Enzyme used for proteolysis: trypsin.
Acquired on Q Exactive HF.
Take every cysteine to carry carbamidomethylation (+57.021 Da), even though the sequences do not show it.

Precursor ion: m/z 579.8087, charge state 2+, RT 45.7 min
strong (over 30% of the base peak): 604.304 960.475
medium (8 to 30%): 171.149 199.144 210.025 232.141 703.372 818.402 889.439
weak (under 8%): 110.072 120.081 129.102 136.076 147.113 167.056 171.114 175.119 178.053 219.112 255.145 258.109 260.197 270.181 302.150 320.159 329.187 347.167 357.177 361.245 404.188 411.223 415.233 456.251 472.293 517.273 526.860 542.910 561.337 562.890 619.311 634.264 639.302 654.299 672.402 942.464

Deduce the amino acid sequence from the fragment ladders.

Given a precursor m/z of 579.8087 and a charge of 2+, the neutral mass equals 1157.603 Da.

y series, reading in from the C-terminus, initial value water plus a proton (19.018):
y1 175.119: +156.101 = R
y2 232.141: +57.022 = G
y3 347.167: +115.026 = maybe D
y4 404.188: +57.021 = G
y5 517.273: +113.085 = L/I
y6 604.304: +87.031 = S
y7 703.372: +99.068 = V
y8 818.402: +115.030 = D
y9 889.439: +71.037 = A
y10 960.475: +71.036 = A
Delta (MH+ - last y): 198.14 = maybe V + V

b ions: N-terminus first, starting mass one proton (1.007):
b2 199.144: +198.137 = maybe V + V
b3 270.181: +71.037 = A

What the steps support is [gap 198.137]AADVSLG[gap 115.026]GR; they leave the rest open. Mass does not tell L from I, so L stands for either.

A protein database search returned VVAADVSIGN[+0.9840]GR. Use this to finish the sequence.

The gap of 198.137 is VV, calculated 198.137.
The gap of 115.026 is N[+0.9840], calculated 115.027.
Its calculated mass is 1157.604 Da, and the precursor gives 1157.603.

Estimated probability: 0.99
Peak labels: 175.12 [y1], 232.14 [y2], 347.17 [y3], 404.19 [y4], 517.27 [y5], 604.30 [y6], 703.37 [y7], 818.40 [y8], 889.44 [y9], 960.48 [y10], 199.14 [b2], 270.18 [b3], 942.46 [y10-H2O], 171.15 [a2], 171.11 [int(VA)], 258.11 [int(AAD)], 357.18 [int(VAAD)]